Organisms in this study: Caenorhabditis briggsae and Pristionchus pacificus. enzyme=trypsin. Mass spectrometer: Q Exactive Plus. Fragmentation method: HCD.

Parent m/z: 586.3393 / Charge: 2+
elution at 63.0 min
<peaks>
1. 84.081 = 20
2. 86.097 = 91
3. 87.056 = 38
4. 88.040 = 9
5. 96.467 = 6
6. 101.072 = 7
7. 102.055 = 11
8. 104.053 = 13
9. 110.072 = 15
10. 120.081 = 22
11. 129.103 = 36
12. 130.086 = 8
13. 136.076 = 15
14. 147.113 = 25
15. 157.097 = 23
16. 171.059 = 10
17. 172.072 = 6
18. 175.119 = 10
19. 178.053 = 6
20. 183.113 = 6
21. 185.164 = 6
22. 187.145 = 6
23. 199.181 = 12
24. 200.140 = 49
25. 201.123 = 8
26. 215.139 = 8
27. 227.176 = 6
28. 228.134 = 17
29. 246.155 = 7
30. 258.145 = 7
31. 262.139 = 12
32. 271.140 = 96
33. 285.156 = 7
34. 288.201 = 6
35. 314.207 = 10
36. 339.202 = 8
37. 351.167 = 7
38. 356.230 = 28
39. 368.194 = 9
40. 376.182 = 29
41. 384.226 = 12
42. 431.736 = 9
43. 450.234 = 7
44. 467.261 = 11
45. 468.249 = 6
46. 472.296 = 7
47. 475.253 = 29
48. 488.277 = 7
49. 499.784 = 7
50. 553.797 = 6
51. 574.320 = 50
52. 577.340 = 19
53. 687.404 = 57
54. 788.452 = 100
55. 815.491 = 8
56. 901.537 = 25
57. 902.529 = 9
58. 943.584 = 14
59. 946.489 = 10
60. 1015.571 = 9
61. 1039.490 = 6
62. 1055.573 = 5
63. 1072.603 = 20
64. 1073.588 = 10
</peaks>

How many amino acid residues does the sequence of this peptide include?
Length: 11 residues.

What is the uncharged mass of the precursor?
A neutral mass of 1170.664 Da follows from (m/z − 1.00728) × 2.

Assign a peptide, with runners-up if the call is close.
VGNLTIVVNDK
Certainty: very high
Runners-up: -

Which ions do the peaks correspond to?
y1 +K (147.113), y2 +D (262.139), y3 +N (376.182), y4 +V (475.253), y5 +V (574.320), y6 +I (687.404), y7 +T (788.452), y8 +L (901.537), y9 +N (1015.571), y10 +G (1072.603), b2 +VG (157.097), b3 +N (271.140), b4 +L (384.226), y1-NH3 (130.086), y9-NH3 2+ (499.784), y10-NH3 (1055.573), b5-H2O (467.261), b5-NH3 (468.249), a2 (129.103), a4 (356.230), internal-GN (172.072), internal-LT-CO (187.145), internal-NL-CO (200.140), internal-LT (215.139), internal-NL (228.134), internal-GNL (285.156), internal-TIV (314.207), immonium K-NH3 (84.081), immonium L/I (86.097), immonium N (87.056), immonium D (88.040)

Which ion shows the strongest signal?
The peak at m/z 788.452 belongs to y7, i.e. the last 7 residues (TIVVNDK), charge 1+.